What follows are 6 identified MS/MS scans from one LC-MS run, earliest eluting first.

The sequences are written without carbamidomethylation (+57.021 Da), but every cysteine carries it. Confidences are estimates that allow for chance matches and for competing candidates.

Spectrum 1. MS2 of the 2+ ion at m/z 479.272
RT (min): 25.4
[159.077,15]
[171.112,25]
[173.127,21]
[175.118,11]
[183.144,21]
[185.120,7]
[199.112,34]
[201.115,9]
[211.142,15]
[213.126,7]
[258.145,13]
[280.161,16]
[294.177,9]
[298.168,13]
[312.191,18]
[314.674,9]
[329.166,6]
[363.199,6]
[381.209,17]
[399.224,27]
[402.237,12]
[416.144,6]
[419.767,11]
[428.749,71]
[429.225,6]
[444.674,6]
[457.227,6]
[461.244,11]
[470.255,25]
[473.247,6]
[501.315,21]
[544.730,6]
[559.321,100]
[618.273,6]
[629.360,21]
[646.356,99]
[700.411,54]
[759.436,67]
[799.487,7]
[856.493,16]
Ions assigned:
y1 +R: 175.118
y5: 559.321
y5²⁺: 280.161
y6 +S: 646.356
y7 +L: 759.436
y8 +P: 856.493
y8²⁺: 428.749
b2 +TP: 199.112
b3 +L: 312.191
b4 +S: 399.224
y6-H2O²⁺: 314.674
b3-H2O: 294.177
b4-H2O: 381.209
a2: 171.112
First choice: TPLSPSLSR [0.99]
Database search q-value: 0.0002
Measured neutral mass: 956.529 Da

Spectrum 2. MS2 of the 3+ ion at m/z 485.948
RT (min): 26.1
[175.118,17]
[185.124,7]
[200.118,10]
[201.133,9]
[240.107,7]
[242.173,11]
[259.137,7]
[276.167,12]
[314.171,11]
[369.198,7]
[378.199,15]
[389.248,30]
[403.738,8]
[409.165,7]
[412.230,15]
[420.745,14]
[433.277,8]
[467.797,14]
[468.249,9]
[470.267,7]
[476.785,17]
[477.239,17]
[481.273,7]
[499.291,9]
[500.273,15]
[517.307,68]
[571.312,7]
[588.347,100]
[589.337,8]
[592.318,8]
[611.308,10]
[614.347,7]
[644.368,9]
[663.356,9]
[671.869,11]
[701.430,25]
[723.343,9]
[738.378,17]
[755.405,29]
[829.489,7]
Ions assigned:
y1 +R: 175.118
y2 +T: 276.167
y3 +L: 389.248
y4 +Q: 517.307
y5 +A: 588.347
y6 +L: 701.430
y7 +Q: 829.489
y11²⁺: 671.869
b4: 499.291
b5²⁺ +Q: 314.171
b6 +Q: 755.405
b6²⁺: 378.199
b8²⁺ +LA: 470.267
y2-NH3: 259.137
y4-NH3: 500.273
y5-NH3: 571.312
y11-NH3²⁺: 663.356
b4-H2O: 481.273
b6-NH3: 738.378
b6-H2O²⁺: 369.198
First choice: LKQEQQLAQLTR [0.99]
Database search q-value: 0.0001
Measured neutral mass: 1454.822 Da

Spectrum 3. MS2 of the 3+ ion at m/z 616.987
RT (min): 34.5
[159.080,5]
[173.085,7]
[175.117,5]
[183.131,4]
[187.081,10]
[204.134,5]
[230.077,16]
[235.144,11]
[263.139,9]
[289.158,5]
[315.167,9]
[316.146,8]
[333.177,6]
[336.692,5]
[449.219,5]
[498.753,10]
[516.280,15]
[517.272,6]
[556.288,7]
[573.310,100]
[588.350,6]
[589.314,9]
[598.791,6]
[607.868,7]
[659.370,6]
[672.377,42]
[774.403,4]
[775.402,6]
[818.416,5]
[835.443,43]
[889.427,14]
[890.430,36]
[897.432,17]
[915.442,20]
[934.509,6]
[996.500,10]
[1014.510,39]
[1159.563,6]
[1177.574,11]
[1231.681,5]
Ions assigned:
y1 +R: 175.117
y2 +N: 289.158
y5 +GNI: 573.310
y6 +V: 672.377
y6²⁺: 336.692
y7 +Y: 835.443
y8 +V: 934.509
y11 +PVT: 1231.681
b9: 915.442
b10 +V: 1014.510
b11 +Y: 1177.574
y5-NH3: 556.288
y7-NH3: 818.416
b9-H2O: 897.432
b9-H2O²⁺: 449.219
b10-H2O: 996.500
b10-H2O²⁺: 498.753
b11-H2O: 1159.563
VY-CO internal: 235.144
VY internal: 263.139
First choice: ADESSKPVTVYVGNINR [0.99]
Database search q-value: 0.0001
Measured neutral mass: 1847.939 Da
Probably mixed in: DGGIDDAAAIEGK [z=2] - y2 204.134, b3 230.077, y3 333.177, y7 659.370, y8 774.403, y9 889.427

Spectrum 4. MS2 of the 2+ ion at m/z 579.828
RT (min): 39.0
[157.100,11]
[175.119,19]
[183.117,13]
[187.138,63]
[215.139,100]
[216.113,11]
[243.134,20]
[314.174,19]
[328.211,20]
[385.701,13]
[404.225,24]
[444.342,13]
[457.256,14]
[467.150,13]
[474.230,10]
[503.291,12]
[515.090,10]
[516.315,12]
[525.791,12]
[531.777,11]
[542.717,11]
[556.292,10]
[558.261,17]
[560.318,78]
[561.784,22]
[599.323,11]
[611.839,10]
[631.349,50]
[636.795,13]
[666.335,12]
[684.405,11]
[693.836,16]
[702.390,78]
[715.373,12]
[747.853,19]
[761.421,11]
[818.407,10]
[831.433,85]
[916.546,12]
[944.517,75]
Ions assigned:
y1 +R: 175.119
y4 +TAG: 404.225
y5 +V: 503.291
y6 +G: 560.318
y7 +A: 631.349
y8 +A: 702.390
y9 +E: 831.433
y10 +L: 944.517
b2 +TL: 215.139
LE internal: 243.134
LEA internal: 314.174
First choice: TLLEAAGVTAGR [0.99]
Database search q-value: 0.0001
Measured neutral mass: 1157.641 Da

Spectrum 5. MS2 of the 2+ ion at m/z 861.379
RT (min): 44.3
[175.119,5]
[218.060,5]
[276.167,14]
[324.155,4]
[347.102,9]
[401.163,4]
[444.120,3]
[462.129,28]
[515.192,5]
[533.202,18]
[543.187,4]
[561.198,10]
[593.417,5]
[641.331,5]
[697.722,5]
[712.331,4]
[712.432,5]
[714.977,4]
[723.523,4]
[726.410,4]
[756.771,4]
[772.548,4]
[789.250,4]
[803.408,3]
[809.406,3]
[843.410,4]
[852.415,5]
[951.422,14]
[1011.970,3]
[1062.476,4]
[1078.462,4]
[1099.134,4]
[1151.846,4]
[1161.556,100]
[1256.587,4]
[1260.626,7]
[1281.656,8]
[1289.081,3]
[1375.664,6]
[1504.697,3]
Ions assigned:
y1 +R: 175.119
y2 +T: 276.167
y8: 951.422
y10 +PI: 1161.556
y11 +V: 1260.626
y12 +D: 1375.664
y13 +E: 1504.697
b2 +CG: 218.060
b3 +E: 347.102
b4 +D: 462.129
b5 +V: 561.198
b4-H2O: 444.120
b5-H2O: 543.187
a5: 533.202
First choice: CGEDVPISACELDTR [0.99]
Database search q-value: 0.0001
Measured neutral mass: 1720.743 Da

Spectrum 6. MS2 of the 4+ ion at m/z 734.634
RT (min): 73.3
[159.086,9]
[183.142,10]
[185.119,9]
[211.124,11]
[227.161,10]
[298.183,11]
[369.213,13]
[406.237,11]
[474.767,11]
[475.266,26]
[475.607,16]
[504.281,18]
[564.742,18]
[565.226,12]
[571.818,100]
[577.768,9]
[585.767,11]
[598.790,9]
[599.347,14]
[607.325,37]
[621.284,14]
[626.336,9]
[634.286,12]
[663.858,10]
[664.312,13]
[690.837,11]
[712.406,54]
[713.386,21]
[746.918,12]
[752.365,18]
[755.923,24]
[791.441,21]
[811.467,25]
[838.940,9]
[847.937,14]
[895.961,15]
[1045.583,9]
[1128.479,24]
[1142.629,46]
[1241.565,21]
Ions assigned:
y7: 811.467
y7²⁺: 406.237
y8²⁺ +H: 474.767
y9 +P: 1045.583
y10 +P: 1142.629
y10²⁺: 571.818
y13²⁺ +PLA: 712.406
y14²⁺ +S: 755.923
y14³⁺: 504.281
y15²⁺ +A: 791.441
b10: 1128.479
b10²⁺: 564.742
b11 +L: 1241.565
b11²⁺: 621.284
y14-H2O²⁺: 746.918
LASP internal: 369.213
First choice: ASPFCHEGELLLASPLAPPHPDILTPR [0.90]
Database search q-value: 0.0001
Measured neutral mass: 2934.507 Da

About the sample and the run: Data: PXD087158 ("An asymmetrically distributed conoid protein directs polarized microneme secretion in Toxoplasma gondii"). Sample from Toxoplasma gondii ME49. Proximity-labelling proteomics in Toxoplasma gondii to map protein neighbourhoods of the inner conoid. CF5-TurboID samples were compared with cytosolic TurboID controls, and N- and C-terminal ICAT TurboID fusions were compared with matching controls, with two to three biological replicates each. Conditions of this sample: extract: streptavidin enrichment of biotinylated proteins, in-gel tryptic digest. The protease used was trypsin.